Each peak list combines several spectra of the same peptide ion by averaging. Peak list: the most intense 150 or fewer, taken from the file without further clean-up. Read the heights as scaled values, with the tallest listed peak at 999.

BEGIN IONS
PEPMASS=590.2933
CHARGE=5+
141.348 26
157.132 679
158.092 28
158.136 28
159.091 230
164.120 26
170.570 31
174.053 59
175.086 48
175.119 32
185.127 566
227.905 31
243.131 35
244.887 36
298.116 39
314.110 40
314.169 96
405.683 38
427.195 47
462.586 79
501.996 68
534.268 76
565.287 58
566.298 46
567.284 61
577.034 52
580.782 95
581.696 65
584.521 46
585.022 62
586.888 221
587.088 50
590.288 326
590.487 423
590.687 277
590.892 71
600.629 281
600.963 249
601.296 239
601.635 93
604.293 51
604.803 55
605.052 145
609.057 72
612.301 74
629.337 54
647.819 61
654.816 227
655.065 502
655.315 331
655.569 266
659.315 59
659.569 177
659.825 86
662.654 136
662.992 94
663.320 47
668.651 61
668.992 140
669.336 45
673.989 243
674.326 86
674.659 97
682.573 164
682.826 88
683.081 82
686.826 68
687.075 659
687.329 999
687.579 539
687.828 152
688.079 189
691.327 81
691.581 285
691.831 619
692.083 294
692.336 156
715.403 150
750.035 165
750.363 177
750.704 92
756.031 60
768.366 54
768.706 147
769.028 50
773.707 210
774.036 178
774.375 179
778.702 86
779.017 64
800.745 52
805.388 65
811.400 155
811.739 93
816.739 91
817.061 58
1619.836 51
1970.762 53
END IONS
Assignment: ALEW[Oxidation]LADIW[Oxidation]W[Oxidation]DDKKHYNPSLKDR (confidence 80%)
Labelled peaks: y1 at 175.119, y6 at 715.403, y9²⁺ at 565.287, y11³⁺ at 462.586, y15³⁺ at 673.989, y17³⁺ at 750.035, y18³⁺ at 773.707, y19³⁺ at 811.400, b2 at 185.127, b3 at 314.169, y1-NH3 at 158.092, a2 at 157.132, precursor-NH3⁵⁺ at 586.888, precursor⁵⁺ at 590.288, W immonium at 159.091, a2 M+1 at 158.136, precursor-NH3⁵⁺ M+1 at 587.088, precursor⁵⁺ M+1 at 590.487, precursor⁵⁺ M+2 at 590.687, precursor⁵⁺ M+3 at 590.892, y15³⁺ M+1 at 674.326, y15³⁺ M+2 at 674.659, y17³⁺ M+1 at 750.363, y17³⁺ M+2 at 750.704, y18³⁺ M+1 at 774.036, y18³⁺ M+2 at 774.375, y19³⁺ M+1 at 811.739

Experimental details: The fragments were produced by HCD.